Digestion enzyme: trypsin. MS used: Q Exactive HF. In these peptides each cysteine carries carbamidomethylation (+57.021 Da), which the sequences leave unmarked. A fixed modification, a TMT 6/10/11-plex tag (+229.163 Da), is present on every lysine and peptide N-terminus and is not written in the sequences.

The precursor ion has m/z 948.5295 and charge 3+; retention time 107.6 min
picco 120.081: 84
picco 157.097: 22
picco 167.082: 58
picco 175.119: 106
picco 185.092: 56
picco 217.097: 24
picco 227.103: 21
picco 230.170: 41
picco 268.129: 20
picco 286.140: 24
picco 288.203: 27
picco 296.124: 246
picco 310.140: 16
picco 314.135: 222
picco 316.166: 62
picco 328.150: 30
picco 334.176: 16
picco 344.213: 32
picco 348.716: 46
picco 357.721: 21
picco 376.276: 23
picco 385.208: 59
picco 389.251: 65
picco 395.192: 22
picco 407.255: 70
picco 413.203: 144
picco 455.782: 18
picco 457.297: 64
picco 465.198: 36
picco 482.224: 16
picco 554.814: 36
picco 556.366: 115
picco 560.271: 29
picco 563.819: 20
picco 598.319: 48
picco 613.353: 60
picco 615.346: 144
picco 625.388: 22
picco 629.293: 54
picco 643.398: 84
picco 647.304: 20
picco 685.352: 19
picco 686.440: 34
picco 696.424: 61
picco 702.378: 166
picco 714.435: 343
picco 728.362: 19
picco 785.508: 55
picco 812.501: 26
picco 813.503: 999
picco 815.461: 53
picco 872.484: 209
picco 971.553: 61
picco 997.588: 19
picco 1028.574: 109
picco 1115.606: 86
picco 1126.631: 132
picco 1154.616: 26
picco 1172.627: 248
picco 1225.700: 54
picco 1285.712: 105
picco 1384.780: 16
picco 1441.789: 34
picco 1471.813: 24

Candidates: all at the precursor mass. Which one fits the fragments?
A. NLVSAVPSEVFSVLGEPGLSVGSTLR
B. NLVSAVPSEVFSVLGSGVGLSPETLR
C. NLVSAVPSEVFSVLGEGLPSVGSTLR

It's B: NLVSAVPSEVFSVLGSGVGLSPETLR. Totals of matched b and y ions: 17 for A, 23 for B and 17 for C.

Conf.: confident
Fragment assignments: 120.081 (imm. F); 157.097 (GV internal); 167.082 (PS-H2O internal); 175.119 (y1+); 185.092 (PS internal); 227.103 (PE internal); 230.170 (tag ion); 288.203 (y2+); 296.124 (PSE-H2O internal); 310.140 (PET-H2O internal); 314.135 (PSE internal); 316.166 (VFS-H2O internal); 328.150 (PET internal); 334.176 (VFS internal); 344.213 (b1+); 389.251 (y3+); 413.203 (VPSE internal); 457.297 (b2+); 556.366 (b3+); 560.271 (PSEVF internal); 598.319 (y5-NH3+); 615.346 (y5+); 625.388 (b4-H2O+); 643.398 (b4+); 647.304 (PSEVFS internal); 685.352 (y6-NH3+); 686.440 (a5+); 696.424 (b5-H2O+); 702.378 (y6+); 714.435 (b5+); 785.508 (a6+); 813.503 (b6+); 815.461 (y7+); 872.484 (y8+); 971.553 (y9+); 997.588 (b8+); 1028.574 (y10+); 1115.606 (y11+); 1126.631 (b9+); 1154.616 (y12-H2O+); 1172.627 (y12+); 1225.700 (b10+); 1285.712 (y13+); 1384.780 (y14+); 1441.789 (b12-H2O+); 1471.813 (y15+)